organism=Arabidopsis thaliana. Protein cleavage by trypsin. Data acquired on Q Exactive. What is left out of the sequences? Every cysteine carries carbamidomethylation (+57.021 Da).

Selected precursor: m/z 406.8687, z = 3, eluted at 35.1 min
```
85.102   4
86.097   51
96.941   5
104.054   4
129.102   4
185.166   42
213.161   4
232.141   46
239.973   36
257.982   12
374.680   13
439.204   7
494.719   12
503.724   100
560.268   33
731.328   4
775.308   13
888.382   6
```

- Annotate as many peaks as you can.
  503.724 -> y8(2+), 86.097 -> Imm-L/I, 232.141 -> y2, 185.166 -> a2, 560.268 -> y9(2+), 374.680 -> y6(2+), 494.719 -> y8-18(2+), 439.204 -> y7(2+), 104.054 -> Imm-M, 213.161 -> b2, 731.328 -> y6-17

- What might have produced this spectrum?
  VIEEMNRDGR
Match probability: 99%
Alternatives: none in contention